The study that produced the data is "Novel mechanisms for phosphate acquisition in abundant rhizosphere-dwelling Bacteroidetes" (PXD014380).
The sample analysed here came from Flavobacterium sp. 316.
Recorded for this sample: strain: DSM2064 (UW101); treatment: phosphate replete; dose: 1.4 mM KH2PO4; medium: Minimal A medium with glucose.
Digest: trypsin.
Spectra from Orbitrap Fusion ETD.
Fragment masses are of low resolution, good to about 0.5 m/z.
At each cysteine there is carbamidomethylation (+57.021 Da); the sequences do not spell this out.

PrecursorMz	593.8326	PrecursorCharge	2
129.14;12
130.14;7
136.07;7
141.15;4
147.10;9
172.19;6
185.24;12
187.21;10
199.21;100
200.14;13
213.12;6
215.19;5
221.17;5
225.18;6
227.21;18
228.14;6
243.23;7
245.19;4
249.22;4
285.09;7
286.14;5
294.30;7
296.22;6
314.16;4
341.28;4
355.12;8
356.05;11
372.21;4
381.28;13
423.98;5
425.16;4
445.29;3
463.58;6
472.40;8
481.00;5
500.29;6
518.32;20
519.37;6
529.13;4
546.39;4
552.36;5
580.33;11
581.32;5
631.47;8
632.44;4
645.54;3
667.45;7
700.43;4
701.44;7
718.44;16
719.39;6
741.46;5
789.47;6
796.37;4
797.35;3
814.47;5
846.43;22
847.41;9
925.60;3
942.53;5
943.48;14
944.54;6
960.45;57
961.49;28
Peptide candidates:
#1 LINGASLHSFK [very strong]
Elemental formula: C54H87N15O15
Precursor error: +0.0 ppm
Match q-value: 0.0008
Order not shown by the fragments: G4-A5, H8-S9
Annotated peaks: a2 (199.21); y9 (960.45); y9 13C (961.49); y8 (846.43); y4 (518.32); b2 (227.21); y6 (718.44); y9-17 (943.48); y3 or b4-17 (381.28); y1-18 (129.14); y8 13C (847.41); y1 (147.10); y5 (631.47); y6-17 (701.44); y2 (294.30); y4 13C (519.37); y6 13C (719.39); y4-18 (500.29); y9-17 13C (944.54); y9-18 (942.53); b3 (341.28); y6-18 (700.43); y5 13C (632.44)